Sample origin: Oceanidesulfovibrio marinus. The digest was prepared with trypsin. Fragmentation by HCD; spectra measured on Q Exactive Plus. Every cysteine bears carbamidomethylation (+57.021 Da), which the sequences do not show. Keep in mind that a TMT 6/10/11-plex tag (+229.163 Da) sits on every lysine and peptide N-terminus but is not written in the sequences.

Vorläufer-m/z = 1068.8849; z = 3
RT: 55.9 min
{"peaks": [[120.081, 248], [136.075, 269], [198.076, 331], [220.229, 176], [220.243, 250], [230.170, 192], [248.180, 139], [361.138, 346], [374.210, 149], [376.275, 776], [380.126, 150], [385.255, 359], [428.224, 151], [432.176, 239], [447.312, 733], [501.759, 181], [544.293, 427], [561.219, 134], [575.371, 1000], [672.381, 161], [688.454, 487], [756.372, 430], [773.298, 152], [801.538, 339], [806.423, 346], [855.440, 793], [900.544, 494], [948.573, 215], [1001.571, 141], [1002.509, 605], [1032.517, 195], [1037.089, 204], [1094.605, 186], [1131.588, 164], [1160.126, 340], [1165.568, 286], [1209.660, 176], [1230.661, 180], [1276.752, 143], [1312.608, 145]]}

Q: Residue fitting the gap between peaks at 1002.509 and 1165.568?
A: The peaks are 163.059 apart, matching tyrosine (Y) with residue mass 163.063.

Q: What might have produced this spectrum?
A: EANPDVFYM[Oxidation]SLQNSSSGALM[Oxidation]LIQAK
Confidence: 0.99

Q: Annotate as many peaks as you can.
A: 376.275 y_1, 447.312 y_2, 575.371 y_3, 688.454 y_4, 801.538 y_5, 948.573 y_6, 1276.752 y_10, 544.293 b_3, 756.372 b_5, 855.440 b_6, 1002.509 b_7, 1165.568 b_8, 1312.608 b_9, 374.210 int. LM[Oxidation]L, 120.081 imm. F, 136.075 imm. Y, 230.170 cleaved tag

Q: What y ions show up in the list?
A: y1, y2, y3, y4, y5, y6 and y10.

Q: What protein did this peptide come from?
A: Branched-chain amino acid ABC transporter substrate-binding protein (DQK91_04950, A0A6P1ZNW6), residues 217 to 241.

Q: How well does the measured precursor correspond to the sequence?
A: The expected m/z is 1068.8822, making the error +2.5 ppm.

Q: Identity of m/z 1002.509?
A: The peak at m/z 1002.509 comes from b_7, that is, the first 7 residues (EANPDVF), charge 1+.